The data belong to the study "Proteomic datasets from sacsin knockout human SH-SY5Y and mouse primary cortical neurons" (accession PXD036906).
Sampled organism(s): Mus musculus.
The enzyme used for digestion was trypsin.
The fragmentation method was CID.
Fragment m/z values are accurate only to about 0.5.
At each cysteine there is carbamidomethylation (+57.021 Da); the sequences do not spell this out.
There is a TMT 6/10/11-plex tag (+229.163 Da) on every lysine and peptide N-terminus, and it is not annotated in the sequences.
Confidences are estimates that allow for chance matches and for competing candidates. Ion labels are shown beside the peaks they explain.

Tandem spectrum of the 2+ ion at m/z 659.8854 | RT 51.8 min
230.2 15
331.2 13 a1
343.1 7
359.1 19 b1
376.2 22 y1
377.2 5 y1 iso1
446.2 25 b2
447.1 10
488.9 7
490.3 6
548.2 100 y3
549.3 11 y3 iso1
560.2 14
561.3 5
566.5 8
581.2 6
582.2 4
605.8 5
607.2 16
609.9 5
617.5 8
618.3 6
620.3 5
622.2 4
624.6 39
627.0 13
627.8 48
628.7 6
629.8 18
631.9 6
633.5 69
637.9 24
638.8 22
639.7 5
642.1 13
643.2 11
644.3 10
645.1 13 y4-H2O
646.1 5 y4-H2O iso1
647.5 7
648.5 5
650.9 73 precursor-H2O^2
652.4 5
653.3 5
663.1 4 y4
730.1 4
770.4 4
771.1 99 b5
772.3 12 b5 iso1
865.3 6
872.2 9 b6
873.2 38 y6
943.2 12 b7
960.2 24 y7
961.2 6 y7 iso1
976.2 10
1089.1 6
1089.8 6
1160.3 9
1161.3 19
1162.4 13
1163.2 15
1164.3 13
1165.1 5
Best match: ESPIDTAK, probability 0.95
Modifications: only the fixed ones; Monoisotopic mass: 1317.7546 Da; Mass error: +1.3 ppm; Explained intensity: 47%; Bond coverage: 6 of 7; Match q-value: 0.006